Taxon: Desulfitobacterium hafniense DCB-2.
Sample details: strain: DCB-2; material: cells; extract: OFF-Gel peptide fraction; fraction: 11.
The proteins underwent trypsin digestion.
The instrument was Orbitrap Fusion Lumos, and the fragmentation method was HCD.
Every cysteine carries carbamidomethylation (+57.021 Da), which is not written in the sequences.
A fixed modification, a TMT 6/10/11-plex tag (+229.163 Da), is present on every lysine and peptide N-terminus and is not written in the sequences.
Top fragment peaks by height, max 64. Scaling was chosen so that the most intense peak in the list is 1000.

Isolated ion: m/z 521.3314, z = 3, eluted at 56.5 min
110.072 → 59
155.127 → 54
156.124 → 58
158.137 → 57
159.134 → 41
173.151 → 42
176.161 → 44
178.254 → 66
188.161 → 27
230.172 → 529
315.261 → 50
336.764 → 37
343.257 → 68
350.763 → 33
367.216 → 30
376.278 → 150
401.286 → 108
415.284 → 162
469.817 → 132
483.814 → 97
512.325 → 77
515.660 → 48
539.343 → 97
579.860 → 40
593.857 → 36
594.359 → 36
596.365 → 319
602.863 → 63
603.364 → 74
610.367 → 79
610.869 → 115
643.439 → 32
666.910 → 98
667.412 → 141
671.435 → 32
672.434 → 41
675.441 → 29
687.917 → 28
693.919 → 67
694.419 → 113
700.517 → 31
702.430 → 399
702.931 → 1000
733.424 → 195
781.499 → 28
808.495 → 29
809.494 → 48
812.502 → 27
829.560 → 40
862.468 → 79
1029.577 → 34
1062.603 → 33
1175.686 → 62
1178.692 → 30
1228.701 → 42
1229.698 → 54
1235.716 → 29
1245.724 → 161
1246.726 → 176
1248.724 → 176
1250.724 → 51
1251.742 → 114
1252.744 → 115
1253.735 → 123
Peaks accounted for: y1 = 376.28, y2 = 539.34, y3 = 596.37, y4 = 733.42, y4 2+ = 367.22, y5 = 862.47, y6 2+ = 610.37, b1 = 343.26, b2 = 700.52, b2 2+ = 350.76, b3 = 829.56, b3 2+ = 415.28, b4 2+ = 483.81, b5 2+ = 512.33, b6 2+ = 593.86, a1 = 315.26, prec-NH3 3+ = 515.66, imm(H) = 110.07, whole tag = 230.17, b6 2+ isotope = 594.36, y6 2+ isotope = 610.87
Possible peptides:
#1 LKEHGYK, very high
Mods: only the fixed ones | Chemical formula: C64[13C]12H123N14[15N]3O17 | Share of listed intensity explained: 36% | Cleavages seen: 6 of 6 | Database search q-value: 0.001 | Protein match: GCN5-related N-acetyltransferase (Dhaf_3986, B8FSY3) | Residues: 118-124 | Protein's organism: Desulfitobacterium hafniense